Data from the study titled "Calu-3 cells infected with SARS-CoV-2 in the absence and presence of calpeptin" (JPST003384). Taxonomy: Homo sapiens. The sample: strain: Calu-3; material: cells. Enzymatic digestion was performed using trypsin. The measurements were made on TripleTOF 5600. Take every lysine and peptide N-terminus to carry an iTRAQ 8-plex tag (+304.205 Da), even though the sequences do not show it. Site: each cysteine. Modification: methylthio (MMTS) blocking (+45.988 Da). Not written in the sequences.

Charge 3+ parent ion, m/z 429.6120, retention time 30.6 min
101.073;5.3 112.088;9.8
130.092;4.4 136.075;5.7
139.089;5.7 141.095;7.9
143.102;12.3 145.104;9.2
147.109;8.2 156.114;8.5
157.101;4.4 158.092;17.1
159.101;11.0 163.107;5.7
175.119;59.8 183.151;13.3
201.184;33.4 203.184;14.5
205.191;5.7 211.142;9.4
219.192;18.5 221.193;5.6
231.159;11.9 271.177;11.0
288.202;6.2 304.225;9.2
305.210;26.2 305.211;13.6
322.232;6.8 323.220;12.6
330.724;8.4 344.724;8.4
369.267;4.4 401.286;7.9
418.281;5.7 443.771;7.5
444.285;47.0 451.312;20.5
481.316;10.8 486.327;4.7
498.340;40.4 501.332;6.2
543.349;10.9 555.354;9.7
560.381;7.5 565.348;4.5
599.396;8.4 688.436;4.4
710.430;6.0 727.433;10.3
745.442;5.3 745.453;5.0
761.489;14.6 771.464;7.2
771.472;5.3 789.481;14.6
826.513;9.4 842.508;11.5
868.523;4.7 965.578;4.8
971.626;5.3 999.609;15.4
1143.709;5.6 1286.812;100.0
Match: RVQTPLLR
Confidence: 0.99
PTMs: only the fixed ones; Chemical formula: C50[13C]7H103N18[15N]O14; Backbone bonds with an ion: 7 of 7; Organism: Homo sapiens; Order not shown by the fragments: none
Fragment matches:
mz,ion
112.088,imm. R-17
158.092,y1-17
175.119,y1
231.159,b1^2+
271.177,y2-17
288.202,y2
305.211,cleaved tag
344.724,b3^2+
401.286,y3
443.771,b5^2+
481.316,y4-17
498.340,y4
543.349,b2-17
560.381,b2
599.396,y5
688.436,b3
710.430,y6-17
727.433,y6
761.489,a4
771.472,b4-18
789.481,b4
826.513,y7
868.523,b5-18
971.626,a6
999.609,b6
1286.812,parent